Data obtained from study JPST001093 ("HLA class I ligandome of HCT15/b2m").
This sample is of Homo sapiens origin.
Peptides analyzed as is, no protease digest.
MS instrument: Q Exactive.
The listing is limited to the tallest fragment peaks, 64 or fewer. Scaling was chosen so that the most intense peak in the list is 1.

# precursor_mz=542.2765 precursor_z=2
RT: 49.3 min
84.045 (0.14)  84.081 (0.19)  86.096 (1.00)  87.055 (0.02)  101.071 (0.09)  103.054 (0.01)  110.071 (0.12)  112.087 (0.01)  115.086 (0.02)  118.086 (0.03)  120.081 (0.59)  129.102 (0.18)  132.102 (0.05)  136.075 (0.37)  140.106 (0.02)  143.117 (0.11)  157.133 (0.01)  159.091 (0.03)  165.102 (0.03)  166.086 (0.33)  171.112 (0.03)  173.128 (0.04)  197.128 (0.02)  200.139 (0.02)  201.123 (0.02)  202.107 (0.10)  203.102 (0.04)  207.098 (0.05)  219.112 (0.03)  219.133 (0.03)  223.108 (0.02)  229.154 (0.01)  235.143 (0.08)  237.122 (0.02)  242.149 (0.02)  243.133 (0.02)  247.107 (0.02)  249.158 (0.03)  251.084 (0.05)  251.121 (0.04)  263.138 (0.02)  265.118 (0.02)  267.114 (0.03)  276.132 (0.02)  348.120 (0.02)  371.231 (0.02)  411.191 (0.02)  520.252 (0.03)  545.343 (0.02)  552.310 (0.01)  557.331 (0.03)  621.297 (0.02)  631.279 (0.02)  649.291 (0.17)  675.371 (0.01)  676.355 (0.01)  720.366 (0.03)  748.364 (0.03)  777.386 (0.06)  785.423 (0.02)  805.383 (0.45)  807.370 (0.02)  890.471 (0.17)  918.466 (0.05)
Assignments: E-H2O immonium (84.045); L/I immonium (86.096); R-NH3 immonium (112.087); F immonium (120.081); Y immonium (136.075); internal-GI-CO (143.117); y1 (166.086); internal-GI (171.112); b4 (520.252); a5 (621.297); b5-H2O (631.279); b5 (649.291); a6 (720.366); b6 (748.364); a7 (777.386); b7 (805.383); a8 (890.471); b8 (918.466)
Peptide call: RYAEEVGIF
Match confidence: very strong
Alternative assignments: none in contention
Mods: none | Chemical formula: C50H74N12O15 | Theoretical neutral mass: 1082.5397 Da | Precursor error: -1.1 ppm | Protein match: N-acetylneuraminate-9-phosphate synthase (NANS, Q9NR45) | Location: 100-108 | Precursor neutral mass: 1082.538 Da | Order not shown by the fragments: R1-E4